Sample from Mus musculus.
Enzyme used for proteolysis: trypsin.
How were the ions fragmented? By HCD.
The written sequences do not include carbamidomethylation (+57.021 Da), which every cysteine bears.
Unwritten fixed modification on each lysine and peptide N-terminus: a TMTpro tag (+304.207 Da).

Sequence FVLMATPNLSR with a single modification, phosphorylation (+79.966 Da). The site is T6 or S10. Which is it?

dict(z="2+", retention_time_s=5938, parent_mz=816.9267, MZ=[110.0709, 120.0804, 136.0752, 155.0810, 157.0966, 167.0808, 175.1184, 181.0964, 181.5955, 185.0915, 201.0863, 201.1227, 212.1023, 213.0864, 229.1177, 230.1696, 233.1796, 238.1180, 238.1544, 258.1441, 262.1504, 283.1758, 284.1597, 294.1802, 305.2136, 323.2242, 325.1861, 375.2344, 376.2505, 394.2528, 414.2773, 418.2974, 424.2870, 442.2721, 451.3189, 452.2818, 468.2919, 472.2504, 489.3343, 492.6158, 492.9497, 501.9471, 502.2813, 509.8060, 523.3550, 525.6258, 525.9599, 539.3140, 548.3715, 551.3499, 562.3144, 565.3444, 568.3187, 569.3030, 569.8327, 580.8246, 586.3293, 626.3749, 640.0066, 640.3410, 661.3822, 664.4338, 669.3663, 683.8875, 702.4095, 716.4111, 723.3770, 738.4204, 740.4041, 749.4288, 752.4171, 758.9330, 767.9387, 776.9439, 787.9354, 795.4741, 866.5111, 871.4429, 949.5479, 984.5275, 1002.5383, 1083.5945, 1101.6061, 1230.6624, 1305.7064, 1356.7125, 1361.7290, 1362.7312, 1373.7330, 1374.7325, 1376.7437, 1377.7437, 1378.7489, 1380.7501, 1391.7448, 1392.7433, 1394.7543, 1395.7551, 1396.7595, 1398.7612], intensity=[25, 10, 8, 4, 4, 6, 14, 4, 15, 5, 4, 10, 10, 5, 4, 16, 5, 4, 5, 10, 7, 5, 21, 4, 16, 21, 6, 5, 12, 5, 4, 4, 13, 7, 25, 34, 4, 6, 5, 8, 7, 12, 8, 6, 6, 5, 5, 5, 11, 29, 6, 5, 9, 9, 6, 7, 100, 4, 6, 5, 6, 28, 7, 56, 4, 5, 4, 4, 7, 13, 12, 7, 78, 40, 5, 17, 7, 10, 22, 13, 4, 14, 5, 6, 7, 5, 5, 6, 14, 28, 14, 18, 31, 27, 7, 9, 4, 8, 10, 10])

Localized to T6: FVLMAT[+79.9663]PNLSR. Take y2 at 262.1504, y3 at 375.2344 and y5 at 586.3293: this evidence fits T6 and not S10.

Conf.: confident, 99%
Matched peaks:
y5	586.3293
precursor-H3PO4++	767.9387
b1	452.2818
b2	551.3499
b3	664.4338
b6-H3PO4	949.5479
b4	795.4741
whole tag	305.2136
y1	175.1184
y10-H3PO4	1083.5945
y9-H3PO4	984.5275
a1	424.2870
imm F	120.0804
y8-H3PO4	871.4429
y5-NH3	569.3030
y5-H2O	568.3187
y7-H3PO4	740.4041
y6-H3PO4	669.3663
y2	262.1504
b5	866.5111
int(PNL)	325.1861
a2	523.3550
y4-NH3	472.2504
y3	375.2344